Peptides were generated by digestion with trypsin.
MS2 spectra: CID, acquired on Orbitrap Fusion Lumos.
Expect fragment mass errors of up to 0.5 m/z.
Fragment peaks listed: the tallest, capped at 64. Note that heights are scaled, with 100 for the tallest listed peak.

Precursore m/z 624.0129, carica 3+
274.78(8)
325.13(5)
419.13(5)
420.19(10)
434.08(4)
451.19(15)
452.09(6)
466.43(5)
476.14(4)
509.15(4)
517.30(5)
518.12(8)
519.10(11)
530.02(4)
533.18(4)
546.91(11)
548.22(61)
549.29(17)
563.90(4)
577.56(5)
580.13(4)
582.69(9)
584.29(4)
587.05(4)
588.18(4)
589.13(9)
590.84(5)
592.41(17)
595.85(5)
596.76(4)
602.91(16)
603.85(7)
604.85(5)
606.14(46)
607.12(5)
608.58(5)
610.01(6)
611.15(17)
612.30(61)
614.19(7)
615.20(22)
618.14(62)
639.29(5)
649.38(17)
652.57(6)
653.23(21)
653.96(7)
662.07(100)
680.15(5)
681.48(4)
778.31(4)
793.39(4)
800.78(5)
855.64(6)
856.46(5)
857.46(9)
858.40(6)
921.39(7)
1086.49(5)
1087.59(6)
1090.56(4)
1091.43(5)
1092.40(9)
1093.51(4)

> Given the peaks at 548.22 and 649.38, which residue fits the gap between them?
The gap amounts to 101.16; the matching residue is threonine (T) at residue mass 101.05.

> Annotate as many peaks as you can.
662.07 is b9^2, 618.14 is precursor-H2O^3, 548.22 is y2, 653.23 is b9-H2O^2 or b9-NH3^2, 611.15 is b8^2, 649.38 is y3, 549.29 is y2 isotope, 451.19 is y1, 546.91 is b7^2, 1092.40 is b7, 274.78 is y2^2, 518.12 is b6^2, 921.39 is b5, 452.09 is y1 isotope, 325.13 is y3^2, 595.85 is y8^2, 1093.51 is b7 isotope, 533.18 is b2, 793.39 is b4, 434.08 is b1, 778.31 is y4

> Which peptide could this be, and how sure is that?
(+304.21)-EVM(+15.99)LQNGETPK(+304.21) 99%